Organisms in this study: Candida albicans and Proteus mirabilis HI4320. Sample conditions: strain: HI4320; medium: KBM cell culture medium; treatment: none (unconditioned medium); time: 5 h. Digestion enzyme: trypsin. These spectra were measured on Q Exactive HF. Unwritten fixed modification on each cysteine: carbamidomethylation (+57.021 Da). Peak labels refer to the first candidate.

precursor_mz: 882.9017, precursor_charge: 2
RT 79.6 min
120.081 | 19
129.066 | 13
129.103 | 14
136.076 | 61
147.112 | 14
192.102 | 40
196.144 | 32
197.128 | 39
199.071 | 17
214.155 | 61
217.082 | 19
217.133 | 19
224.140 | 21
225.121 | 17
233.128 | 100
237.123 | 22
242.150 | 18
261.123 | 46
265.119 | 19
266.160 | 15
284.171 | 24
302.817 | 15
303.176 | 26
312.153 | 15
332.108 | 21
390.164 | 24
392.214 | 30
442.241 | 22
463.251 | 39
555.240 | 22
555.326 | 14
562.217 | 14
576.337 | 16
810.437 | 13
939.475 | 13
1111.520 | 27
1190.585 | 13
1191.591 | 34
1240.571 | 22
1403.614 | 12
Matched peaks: 120.081 [imm(F)]; 129.103 [y1-18]; 136.076 [imm(Y)]; 147.112 [y1]; 237.123 [a2]; 242.150 [int LAG]; 265.119 [b2]; 332.108 [int DES]; 390.164 [int PYE]; 392.214 [y4]; 463.251 [y5]; 562.217 [int PYEGD]; 576.337 [y6]; 810.437 [y8]; 939.475 [y9]; 1111.520 [y11]; 1240.571 [y12]
Candidates, best first: {"YTPYEGDESFLAGSTK": 0.99}
Modified residues: none; Molecular formula: C79H113N17O29; Mass error: -0.1 ppm; Explained intensity: 38%; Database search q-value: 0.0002; Protein's organism: Proteus mirabilis; Observed mass: 1763.789 Da; Termini: one end was not made by the enzyme; Stretches of unproven order: Y1-T2, P3-Y4, G6-D7, S9-F10, G13-T15